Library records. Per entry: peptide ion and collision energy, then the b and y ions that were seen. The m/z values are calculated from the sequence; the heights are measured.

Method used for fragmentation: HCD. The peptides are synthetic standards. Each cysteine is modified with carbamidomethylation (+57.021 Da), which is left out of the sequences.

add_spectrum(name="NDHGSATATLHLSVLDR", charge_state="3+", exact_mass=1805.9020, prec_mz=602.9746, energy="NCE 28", data={589.330: (1000, "y5"), 702.414: (960, "y6"), 720.894: (680, "y14++"), 420.240: (622, "y7++"), 553.255: (568, "b11++"), 839.473: (467, "y7"), 175.119: (309, "y1"), 968.443: (260, "b10"), 609.797: (215, "b12++"), 367.136: (206, "b3"), 855.359: (185, "b9"), 692.383: (143, "y13++"), 789.423: (141, "y15++"), 816.902: (114, "b16++"), 502.298: (101, "y4"), 403.230: (100, "y3"), 648.867: (87, "y12++"), 754.311: (84, "b8"), 613.349: (78, "y11++"), 952.557: (76, "y8"), 653.313: (59, "b13++"), 476.782: (58, "y8++"), 424.158: (58, "b4"), 428.183: (54, "b9++"), 562.825: (50, "y10++"), 1053.605: (31, "y9"), 511.190: (29, "b5"), 290.146: (27, "y2"), 230.077: (25, "b2")})

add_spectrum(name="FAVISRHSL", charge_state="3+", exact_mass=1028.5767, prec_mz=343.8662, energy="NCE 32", data={599.326: (1000, "y5"), 712.410: (869, "y6"), 132.102: (232, "y1"), 219.134: (165, "y2"), 110.071: (141, "Imm-H"), 356.193: (121, "y3"), 356.709: (120, "y6++"), 219.113: (77, "b2"), 512.294: (73, "y4"), 300.167: (72, "y5++"), 811.478: (49, "y7"), 406.243: (25, "y7++"), 441.761: (17, "y8++")})

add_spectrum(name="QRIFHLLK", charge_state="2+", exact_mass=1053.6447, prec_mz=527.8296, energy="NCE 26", data={398.235: (1000, "b6++"), 454.777: (646, "b7++"), 341.693: (483, "b5++"), 795.462: (449, "b6"), 260.197: (424, "y2"), 908.547: (375, "b7"), 682.378: (343, "b5"), 147.113: (287, "y1"), 373.281: (138, "y3"), 545.319: (33, "b4"), 770.492: (21, "y6")})

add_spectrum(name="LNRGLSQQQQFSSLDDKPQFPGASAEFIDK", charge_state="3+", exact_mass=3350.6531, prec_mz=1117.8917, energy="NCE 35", data={1034.515: (1000, "y10"), 262.140: (628, "y2"), 1406.695: (405, "y13"), 1025.549: (390, "b9"), 147.113: (389, "y1"), 522.292: (377, "y4"), 897.490: (332, "b8"), 1181.584: (295, "y11"), 1300.676: (278, "b11"), 1153.607: (269, "b10"), 554.341: (249, "b5"), 375.224: (233, "y3"), 1702.851: (219, "b15"), 769.432: (217, "b7"), 651.335: (171, "y5"), 384.235: (171, "b3"), 722.372: (155, "y6"), 937.463: (154, "y9"), 809.404: (143, "y7"), 577.307: (141, "b10++"), 1474.740: (109, "b13"), 1817.878: (103, "b16"), 1022.016: (98, "b18++"), 880.441: (83, "y8"), 767.899: (74, "y14++"), 703.851: (74, "y13++")})

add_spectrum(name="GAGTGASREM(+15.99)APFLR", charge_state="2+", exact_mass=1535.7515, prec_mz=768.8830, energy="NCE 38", data={175.119: (1000, "y1"), 532.324: (366, "y4"), 603.361: (310, "y5"), 129.066: (140, "b2"), 186.087: (132, "b3"), 287.135: (109, "b4"), 787.369: (106, "b9"), 288.203: (104, "y2"), 658.327: (94, "b8"), 1005.442: (71, "b11"), 435.271: (42, "y3"), 750.397: (41, "y6"), 502.226: (30, "b7"), 1249.563: (30, "b13"), 415.194: (29, "b6")})

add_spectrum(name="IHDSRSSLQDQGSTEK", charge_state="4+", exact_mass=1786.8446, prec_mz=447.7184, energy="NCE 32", data={521.257: (1000, "y5"), 392.191: (710, "b7++"), 448.733: (604, "b8++"), 251.150: (474, "b2"), 570.276: (391, "b10++"), 512.762: (358, "b9++"), 377.203: (358, "y3"), 147.113: (355, "y1"), 464.235: (239, "y4"), 276.155: (198, "y2"), 503.246: (160, "y9++"), 783.374: (133, "b7"), 764.342: (117, "y7"), 896.458: (108, "b8"), 366.177: (76, "b3"), 649.315: (74, "y6"), 634.305: (50, "b11++"), 232.621: (30, "y4++"), 696.342: (28, "b6"), 348.675: (24, "b6++")})

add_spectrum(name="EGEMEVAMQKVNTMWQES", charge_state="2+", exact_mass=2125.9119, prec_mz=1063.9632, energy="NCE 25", data={363.151: (1000, "y3"), 549.230: (969, "y4"), 746.303: (764, "b7"), 675.265: (699, "b6"), 1452.661: (693, "y12"), 1381.624: (655, "y11"), 1232.565: (645, "b11"), 576.197: (624, "b5"), 316.114: (621, "b3"), 1122.525: (508, "y9"), 1578.696: (505, "b14"), 877.343: (458, "b8"), 1250.583: (378, "y10"), 1447.656: (343, "b13"), 1346.608: (331, "b12"), 1551.729: (305, "y13"), 1005.402: (288, "b9"), 946.921: (272, "b16++"), 1011.442: (227, "b17++"), 882.891: (223, "b15++"), 447.154: (214, "b4"), 724.331: (193, "b13++"), 895.361: (176, "y7"), 1764.775: (170, "b15"), 789.852: (163, "b14++"), 1680.772: (155, "y14"), 1133.497: (153, "b10"), 680.271: (152, "y5"), 106.050: (142, "y1"), 994.430: (139, "y8"), 187.071: (116, "b2"), 776.368: (93, "y13++"), 235.092: (88, "y2")})

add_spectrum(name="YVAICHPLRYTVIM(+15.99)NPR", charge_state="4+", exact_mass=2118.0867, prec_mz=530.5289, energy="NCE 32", data={688.379: (1000, "y11++"), 619.659: (987, "y15+++"), 836.924: (504, "y13++"), 756.909: (414, "y12++"), 558.285: (283, "y13+++"), 263.139: (225, "b2"), 652.682: (195, "y16+++"), 595.980: (127, "y14+++"), 504.942: (114, "y12+++"), 646.334: (110, "y5"), 533.250: (101, "y4"), 893.466: (75, "y14++"), 175.119: (64, "y1"), 272.172: (52, "y2"), 745.403: (50, "y6"), 583.311: (44, "y9++"), 386.215: (43, "y3"), 639.853: (42, "y10++"), 334.176: (33, "b3"), 323.671: (32, "y5++"), 687.853: (29, "b11++"), 846.450: (25, "y7"), 928.985: (17, "y15++"), 737.387: (17, "b12++"), 1009.514: (15, "y8"), 459.255: (14, "y11+++"), 373.205: (13, "y6++"), 637.329: (13, "b10++"), 555.797: (12, "b9++")})

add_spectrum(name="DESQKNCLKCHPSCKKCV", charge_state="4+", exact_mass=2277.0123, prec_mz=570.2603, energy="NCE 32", data={678.655: (1000, "y16+++"), 439.715: (960, "y7++"), 700.806: (448, "b11++"), 245.077: (431, "b2"), 278.117: (209, "y2"), 606.958: (194, "y14+++"), 652.307: (142, "y10++"), 878.422: (132, "y7"), 667.641: (119, "b16+++"), 564.260: (103, "y13+++"), 588.260: (99, "y9++"), 588.262: (99, "b5"), 694.337: (99, "y5"), 781.370: (92, "y6"), 721.669: (87, "y17+++"), 845.886: (87, "y13++"), 708.849: (76, "y11++"), 391.188: (71, "y6++"), 649.644: (68, "y15+++"), 702.305: (65, "b6"), 909.933: (64, "y14++"), 788.864: (53, "y12++"), 332.109: (53, "b3"), 406.212: (46, "y3"), 118.086: (45, "y1"), 508.244: (42, "y8++"), 720.985: (39, "b17+++"), 526.245: (31, "y12+++"), 624.943: (29, "b15+++"), 467.540: (23, "b11+++"), 632.276: (21, "b10++"), 460.167: (18, "b4")})

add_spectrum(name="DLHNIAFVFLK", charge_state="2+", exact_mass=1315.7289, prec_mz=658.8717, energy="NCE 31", data={544.816: (1000, "y9++"), 951.566: (597, "y8"), 366.177: (469, "b3"), 407.265: (401, "y3"), 147.113: (392, "y1"), 480.220: (350, "b4"), 910.478: (349, "b8"), 811.410: (318, "b7"), 260.197: (287, "y2"), 724.439: (282, "y6"), 837.523: (238, "y7"), 593.304: (231, "b5"), 664.341: (230, "b6"), 1057.547: (174, "b9"), 653.402: (125, "y5"), 506.334: (120, "y4"), 601.358: (106, "y10++"), 1088.625: (88, "y9"), 406.208: (42, "b7++"), 455.743: (28, "b8++"), 1170.631: (28, "b10"), 229.118: (12, "b2"), 332.674: (10, "b6++"), 529.277: (9, "b9++")})

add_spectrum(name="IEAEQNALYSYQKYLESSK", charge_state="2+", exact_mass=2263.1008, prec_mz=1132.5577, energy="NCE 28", data={1395.679: (1000, "y11"), 1232.616: (853, "y10"), 1011.494: (605, "y17++"), 1508.763: (589, "y12"), 321.177: (575, "y3"), 726.367: (438, "y6"), 756.352: (394, "b7"), 1693.843: (381, "y14"), 450.219: (381, "y4"), 1145.584: (361, "y9"), 243.134: (330, "b2"), 1579.800: (308, "y13"), 563.304: (307, "y5"), 854.462: (306, "y7"), 911.455: (285, "y15++"), 1076.016: (247, "y18++"), 975.976: (223, "y16++"), 314.171: (207, "b3"), 982.520: (203, "y8"), 443.214: (196, "b4"), 1032.500: (175, "b9"), 869.436: (165, "b8"), 571.272: (154, "b5"), 1943.938: (142, "b16"), 685.315: (123, "b6"), 1814.896: (107, "b15"), 234.145: (96, "y2"), 1821.902: (94, "y15"), 1701.812: (86, "b14"), 851.410: (77, "b14++"), 847.425: (66, "y14++"), 147.113: (61, "y1")})

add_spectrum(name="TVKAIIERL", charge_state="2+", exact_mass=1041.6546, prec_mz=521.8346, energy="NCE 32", data={714.451: (1000, "y6"), 842.546: (688, "y7"), 421.777: (641, "y7++"), 643.414: (508, "y5"), 530.330: (296, "y4"), 400.255: (113, "b4"), 201.123: (109, "b2"), 417.246: (78, "y3"), 288.203: (47, "y2"), 471.311: (34, "y8++"), 329.218: (30, "b3"), 456.287: (20, "b8++"), 132.102: (18, "y1"), 941.614: (7, "y8")})

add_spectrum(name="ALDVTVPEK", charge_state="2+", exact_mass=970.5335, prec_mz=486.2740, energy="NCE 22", data={787.420: (1000, "y7"), 185.128: (481, "b2"), 573.324: (312, "y5"), 373.208: (255, "y3"), 300.155: (254, "b3"), 672.393: (183, "y6"), 472.277: (91, "y4"), 399.224: (68, "b4"), 450.755: (65, "y8++"), 500.271: (34, "b5"), 599.340: (19, "b6"), 900.504: (18, "y8"), 394.213: (16, "y7++"), 147.113: (15, "y1"), 276.155: (6, "y2"), 336.700: (3, "y6++"), 825.435: (2, "b8")})